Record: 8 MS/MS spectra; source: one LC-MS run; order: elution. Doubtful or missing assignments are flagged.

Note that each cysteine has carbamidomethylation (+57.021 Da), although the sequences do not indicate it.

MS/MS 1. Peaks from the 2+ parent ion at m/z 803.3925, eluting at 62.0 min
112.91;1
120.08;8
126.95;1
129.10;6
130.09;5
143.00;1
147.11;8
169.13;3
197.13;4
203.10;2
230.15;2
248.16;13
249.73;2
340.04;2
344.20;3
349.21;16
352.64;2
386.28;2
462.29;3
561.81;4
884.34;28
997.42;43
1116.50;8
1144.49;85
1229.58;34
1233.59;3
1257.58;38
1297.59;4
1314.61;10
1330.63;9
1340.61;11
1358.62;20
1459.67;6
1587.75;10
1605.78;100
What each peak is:
147.11 → y_1
248.16 → y_2
349.21 → y_3
462.29 → y_4
561.81 → y_9 2+
884.34 → b_8
997.42 → b_9
1144.49 → b_10
1257.58 → b_11
1358.62 → b_12
1459.67 → b_13
129.10 → y_1-H2O
130.09 → y_1-NH3
230.15 → y_2-H2O
1340.61 → b_12-H2O
1116.50 → a_10
1229.58 → a_11
1330.63 → a_12
1605.78 → p
203.10 → int(TT)
120.08 → imm. F
Top candidate: DN[-17.0265]GVDREDLFITTK - 70%

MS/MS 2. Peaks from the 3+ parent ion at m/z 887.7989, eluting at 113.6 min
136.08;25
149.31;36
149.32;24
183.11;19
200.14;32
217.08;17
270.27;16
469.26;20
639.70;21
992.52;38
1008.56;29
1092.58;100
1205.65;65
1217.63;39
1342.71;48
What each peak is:
1092.58 → y_12
1205.65 → y_13
1342.71 → y_14
992.52 → y_21 2+
1217.63 → y_25 2+
200.14 → a_2
217.08 → int(SE)
136.08 → imm. Y
Top candidate: QVAYSEFGPVVAAHLGSGGLGLGYVGR - 60%

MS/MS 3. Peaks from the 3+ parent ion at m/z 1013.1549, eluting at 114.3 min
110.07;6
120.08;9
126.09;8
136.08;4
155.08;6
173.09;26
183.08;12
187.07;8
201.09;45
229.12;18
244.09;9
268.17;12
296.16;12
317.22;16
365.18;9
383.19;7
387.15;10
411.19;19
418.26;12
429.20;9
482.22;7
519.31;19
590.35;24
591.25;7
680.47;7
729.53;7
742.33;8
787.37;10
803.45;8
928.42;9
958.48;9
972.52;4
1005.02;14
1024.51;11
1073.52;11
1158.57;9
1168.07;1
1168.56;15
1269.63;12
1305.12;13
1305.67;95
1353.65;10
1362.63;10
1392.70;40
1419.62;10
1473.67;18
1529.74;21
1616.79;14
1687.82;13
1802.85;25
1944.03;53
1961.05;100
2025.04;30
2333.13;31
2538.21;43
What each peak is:
317.22 → y_2
418.26 → y_3
519.31 → y_4
590.35 → y_5
803.45 → y_7
1305.67 → y_11
1392.70 → y_12
1529.74 → y_13
1616.79 → y_14
1687.82 → y_15
1802.85 → y_16
958.48 → y_17 2+
1073.52 → y_19 2+
2538.21 → y_23
1269.63 → y_23 2+
1305.12 → y_24 2+
1362.63 → y_25 2+
201.09 → b_2
429.20 → b_4
1158.57 → y_21-H2O 2+
1353.65 → y_25-H2O 2+
183.08 → b_2-H2O
296.16 → b_3-H2O
411.19 → b_4-H2O
482.22 → b_5-H2O
787.37 → b_8-H2O
173.09 → a_2
187.07 → int(DA)
229.12 → int(ID)
244.09 → int(EN)
110.07 → imm. H
120.08 → imm. F
126.09 → imm. K(ac)-NH3
Top candidate: EAIDAGFTSVMIDASHSPFEENVATTK[+42.0106]K - 90%

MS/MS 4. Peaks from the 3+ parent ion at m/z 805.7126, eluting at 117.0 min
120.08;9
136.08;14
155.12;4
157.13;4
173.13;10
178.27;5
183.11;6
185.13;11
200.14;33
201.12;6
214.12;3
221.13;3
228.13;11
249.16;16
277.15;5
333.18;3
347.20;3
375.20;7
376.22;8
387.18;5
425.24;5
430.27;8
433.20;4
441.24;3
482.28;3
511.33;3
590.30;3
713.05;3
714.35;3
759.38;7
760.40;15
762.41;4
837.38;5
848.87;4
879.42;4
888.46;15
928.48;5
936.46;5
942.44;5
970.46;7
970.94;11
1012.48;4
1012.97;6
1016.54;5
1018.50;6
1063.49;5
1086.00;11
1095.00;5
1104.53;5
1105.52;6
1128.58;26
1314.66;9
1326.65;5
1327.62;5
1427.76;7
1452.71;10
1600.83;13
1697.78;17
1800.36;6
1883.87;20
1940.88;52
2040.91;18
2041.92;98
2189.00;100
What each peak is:
347.20 → y_3
590.30 → y_5
760.40 → y_7
888.46 → y_8
1452.71 → y_13
848.87 → y_15 2+
2040.91 → y_18
228.13 → b_2
375.20 → b_3
1086.00 → y_19-NH3 2+
200.14 → a_2
120.08 → imm. F
Top candidate: NLFTGWEDVNLSEQGINEATR, carrying a sodium ion in place of a proton (+21.982 Da) at an undetermined site - 40%

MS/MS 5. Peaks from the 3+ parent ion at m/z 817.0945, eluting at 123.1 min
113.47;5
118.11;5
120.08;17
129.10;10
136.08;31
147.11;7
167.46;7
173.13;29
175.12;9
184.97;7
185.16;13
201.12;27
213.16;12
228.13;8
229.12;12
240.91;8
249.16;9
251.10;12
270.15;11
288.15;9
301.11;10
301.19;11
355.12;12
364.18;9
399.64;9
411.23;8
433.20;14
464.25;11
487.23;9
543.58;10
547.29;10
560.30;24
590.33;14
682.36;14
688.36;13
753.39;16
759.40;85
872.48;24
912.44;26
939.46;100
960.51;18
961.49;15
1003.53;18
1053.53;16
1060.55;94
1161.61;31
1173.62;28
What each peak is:
147.11 → y_1
560.30 → y_5
688.36 → y_6
759.40 → y_7
872.48 → y_8
1003.53 → y_9
1060.55 → y_10
1173.62 → y_11
201.12 → b_2
288.15 → b_3
129.10 → y_1-H2O
270.15 → b_3-H2O
433.20 → b_4-H2O
173.13 → a_2
185.16 → int(VI-CO)
213.16 → int(VI)
228.13 → int(QV)
251.10 → int(SY)
301.11 → int(QGD)
136.08 → imm. Y
Top candidate: SISYLIEDQQVIGMIAQGDQIK - 90%

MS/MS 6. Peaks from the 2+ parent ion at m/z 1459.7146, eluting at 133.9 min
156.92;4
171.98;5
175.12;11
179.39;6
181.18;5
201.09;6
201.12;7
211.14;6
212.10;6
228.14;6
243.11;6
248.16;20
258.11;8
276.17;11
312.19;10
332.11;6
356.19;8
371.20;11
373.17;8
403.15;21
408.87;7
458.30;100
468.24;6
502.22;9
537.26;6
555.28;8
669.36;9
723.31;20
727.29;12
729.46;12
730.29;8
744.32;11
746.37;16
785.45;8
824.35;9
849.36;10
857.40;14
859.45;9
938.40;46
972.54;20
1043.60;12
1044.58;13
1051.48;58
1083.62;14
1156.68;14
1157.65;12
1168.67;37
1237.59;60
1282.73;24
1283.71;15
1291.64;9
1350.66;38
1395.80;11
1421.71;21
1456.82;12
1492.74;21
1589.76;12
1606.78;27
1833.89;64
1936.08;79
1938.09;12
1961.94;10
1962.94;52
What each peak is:
175.12 → y_1
276.17 → y_2
723.31 → y_6
824.35 → y_7
938.40 → y_8
1051.48 → y_9
1237.59 → y_11
1350.66 → y_12
1421.71 → y_13
1492.74 → y_14
1606.78 → y_15
1833.89 → y_18
1962.94 → y_19
332.11 → b_3
403.15 → b_4
502.22 → b_5
744.32 → b_7
857.40 → b_8
1589.76 → y_15-NH3
727.29 → b_7-NH3
201.09 → int(EA)
201.12 → int(LS)
228.14 → int(VQ)
243.11 → int(QN)
Top candidate: SDEAVQNLVEGGLNAALSVINTGTCETR - 99%

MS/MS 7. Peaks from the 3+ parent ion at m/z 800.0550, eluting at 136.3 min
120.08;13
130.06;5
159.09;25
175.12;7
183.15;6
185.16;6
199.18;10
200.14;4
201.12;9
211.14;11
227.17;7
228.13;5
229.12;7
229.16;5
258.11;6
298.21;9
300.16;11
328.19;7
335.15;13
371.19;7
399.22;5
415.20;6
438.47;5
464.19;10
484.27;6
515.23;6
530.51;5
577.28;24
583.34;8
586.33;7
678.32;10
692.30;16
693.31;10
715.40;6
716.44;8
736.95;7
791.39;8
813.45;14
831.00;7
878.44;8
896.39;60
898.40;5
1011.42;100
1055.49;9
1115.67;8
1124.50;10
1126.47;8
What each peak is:
175.12 → y_1
335.15 → y_2
464.19 → y_3
577.28 → y_4
692.30 → y_5
896.39 → y_7
1011.42 → y_8
1124.50 → y_9
227.17 → b_2
298.21 → b_3
484.27 → b_5
199.18 → a_2
201.12 → int(DL-CO)
229.12 → int(DL)
258.11 → int(AAD)
300.16 → int(ADL)
328.19 → int(DLV)
371.19 → int(IAAD)
399.22 → int(ADLV)
415.20 → int(DWL)
120.08 → imm. F
159.09 → imm. W
Top candidate: LIAADLVEFDWLDGFDIECR with an M+1 precursor - 99%

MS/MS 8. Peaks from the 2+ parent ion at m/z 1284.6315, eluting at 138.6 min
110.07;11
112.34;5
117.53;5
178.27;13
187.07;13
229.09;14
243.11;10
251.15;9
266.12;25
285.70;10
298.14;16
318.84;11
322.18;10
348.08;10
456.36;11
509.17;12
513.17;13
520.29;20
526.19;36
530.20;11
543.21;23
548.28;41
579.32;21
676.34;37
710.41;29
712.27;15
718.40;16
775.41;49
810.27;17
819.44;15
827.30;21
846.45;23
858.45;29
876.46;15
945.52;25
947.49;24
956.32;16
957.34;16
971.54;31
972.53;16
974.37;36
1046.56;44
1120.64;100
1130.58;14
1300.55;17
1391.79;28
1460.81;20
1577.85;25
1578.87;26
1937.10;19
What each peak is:
710.41 → y_6
1120.64 → y_10
1391.79 → y_13
1577.85 → y_14
187.07 → b_2
543.21 → b_5
526.19 → b_5-NH3
712.27 → b_6-NH3
827.30 → b_7-NH3
974.37 → b_8-NH3
298.14 → int(PEA)
322.18 → int(ALH)
530.20 → int(NNWD)
548.28 → int(PEALH)
676.34 → int(PEALHQ)
110.07 → imm. H
Top candidate: DAQNNWDFWTGLPEALHQVTIL - 90%

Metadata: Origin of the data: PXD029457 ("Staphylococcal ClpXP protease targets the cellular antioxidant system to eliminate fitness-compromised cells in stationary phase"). Species sampled: Staphylococcus aureus. The protein sample was treated with trypsin for digestion. The peptides were measured on Orbitrap Fusion Lumos.